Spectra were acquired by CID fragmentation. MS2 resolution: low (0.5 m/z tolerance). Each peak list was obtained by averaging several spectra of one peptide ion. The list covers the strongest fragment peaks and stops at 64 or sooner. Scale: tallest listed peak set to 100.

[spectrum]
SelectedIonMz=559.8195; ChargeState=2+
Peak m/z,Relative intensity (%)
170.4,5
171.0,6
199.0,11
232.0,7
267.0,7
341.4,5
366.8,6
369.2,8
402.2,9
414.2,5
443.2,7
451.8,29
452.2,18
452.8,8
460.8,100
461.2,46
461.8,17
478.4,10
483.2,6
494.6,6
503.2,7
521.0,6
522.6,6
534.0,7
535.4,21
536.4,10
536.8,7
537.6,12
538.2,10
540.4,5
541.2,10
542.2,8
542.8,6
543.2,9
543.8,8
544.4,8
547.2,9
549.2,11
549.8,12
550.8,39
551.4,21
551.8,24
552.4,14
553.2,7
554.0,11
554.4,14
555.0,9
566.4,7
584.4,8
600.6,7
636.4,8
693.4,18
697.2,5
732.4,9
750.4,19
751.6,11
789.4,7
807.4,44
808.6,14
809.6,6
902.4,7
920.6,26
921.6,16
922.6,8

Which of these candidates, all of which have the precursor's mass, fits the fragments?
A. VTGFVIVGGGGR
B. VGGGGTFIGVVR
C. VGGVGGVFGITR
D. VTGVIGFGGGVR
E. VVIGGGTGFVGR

Answer: E, VVIGGGTGFVGR. Matches among the b and y ions: 1 for A, 2 for B, 1 for C, 0 for D and 13 for E.

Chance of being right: 99%
Assigned peaks: {"460.8": "y10(2+)", "807.4": "y9", "550.8": "p-H2O(2+)", "920.6": "y10", "535.4": "y5", "750.4": "y8", "693.4": "y7", "921.6": "y10 isotope", "808.6": "y9 isotope", "199.0": "b2", "751.6": "y8 isotope", "478.4": "y4", "536.4": "y5 isotope", "732.4": "y8-H2O", "636.4": "y6", "584.4": "b7", "369.2": "b4", "566.4": "b7-H2O", "232.0": "y2", "789.4": "y9-H2O", "902.4": "y10-H2O", "483.2": "b6", "341.4": "a4"}